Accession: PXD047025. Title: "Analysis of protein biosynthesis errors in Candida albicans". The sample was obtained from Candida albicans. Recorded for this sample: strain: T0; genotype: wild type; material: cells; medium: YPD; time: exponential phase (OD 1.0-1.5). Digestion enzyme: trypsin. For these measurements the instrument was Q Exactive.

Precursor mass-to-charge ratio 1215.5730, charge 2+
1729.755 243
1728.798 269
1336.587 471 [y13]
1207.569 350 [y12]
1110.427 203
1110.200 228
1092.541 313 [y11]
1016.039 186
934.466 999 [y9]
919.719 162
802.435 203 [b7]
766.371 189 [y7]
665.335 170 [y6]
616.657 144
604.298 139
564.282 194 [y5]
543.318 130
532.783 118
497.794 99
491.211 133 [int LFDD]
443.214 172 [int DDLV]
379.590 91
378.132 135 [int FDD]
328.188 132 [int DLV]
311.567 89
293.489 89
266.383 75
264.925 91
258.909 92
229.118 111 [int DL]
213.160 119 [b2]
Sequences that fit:
- VLFDDLVEYEDGTPATTSQMAK (fairly confident)
Mods: none
Theoretical neutral mass: 2429.1308 Da
Matched intensity: 60%
Cleavages seen: 9 of 21
From protein: Cytochrome b-c1 complex catalytic subunit, mitochondrial (CYT1, A0A1D8PHA3)
Neutral mass: 2429.131 Da
Order not shown by the fragments: V1-L2, F3-V7, E8-Y9, G12-T13, P14-A15, S18-K22